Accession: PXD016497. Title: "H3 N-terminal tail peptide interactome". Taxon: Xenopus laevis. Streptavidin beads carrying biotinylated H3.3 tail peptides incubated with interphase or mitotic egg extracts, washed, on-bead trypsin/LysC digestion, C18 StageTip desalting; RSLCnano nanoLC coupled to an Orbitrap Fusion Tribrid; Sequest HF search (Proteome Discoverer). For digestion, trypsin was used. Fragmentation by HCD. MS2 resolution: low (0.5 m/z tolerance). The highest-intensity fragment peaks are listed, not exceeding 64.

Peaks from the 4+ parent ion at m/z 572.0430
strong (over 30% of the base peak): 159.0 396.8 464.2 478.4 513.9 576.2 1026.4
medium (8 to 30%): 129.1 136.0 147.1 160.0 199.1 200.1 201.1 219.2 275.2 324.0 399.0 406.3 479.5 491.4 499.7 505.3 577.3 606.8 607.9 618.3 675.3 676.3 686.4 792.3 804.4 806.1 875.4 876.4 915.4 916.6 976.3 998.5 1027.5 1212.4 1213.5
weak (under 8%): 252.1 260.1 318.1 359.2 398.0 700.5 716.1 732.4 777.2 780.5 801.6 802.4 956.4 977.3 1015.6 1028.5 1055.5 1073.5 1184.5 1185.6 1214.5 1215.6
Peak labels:
513.9  b(9)^2+
478.4  b(8)^2+
159.0  immonium W
396.8  b(7)^2+
464.2  b(4)
1026.4  b(9)
576.2  y(6)
136.0  immonium Y
406.3  y(4)
1027.5  b(9) M+1
606.8  b(10)^2+
147.1  y(1)
505.3  y(5)
275.2  y(3)
675.3  y(7)
1212.4  b(10)
804.4  y(8)
875.4  y(9)
792.3  b(7)
976.3  y(10)
1213.5  b(10) M+1
998.5  a(9)
876.4  y(9) M+1
806.1  b(14)^2+
676.3  y(7) M+1
977.3  y(10) M+1
732.4  b(13)-H2O^2+
1073.5  y(11)
1055.5  y(11)-H2O
Peptide call: HLRGDVNYAWPTAEVAVMGAK
Confidence in the match: 99%
PTMs: none | Molecular formula: C102H157N29O29S | Error: +0.3 ppm | Explained intensity: 67% | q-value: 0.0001 | Neutral mass: 2284.143 Da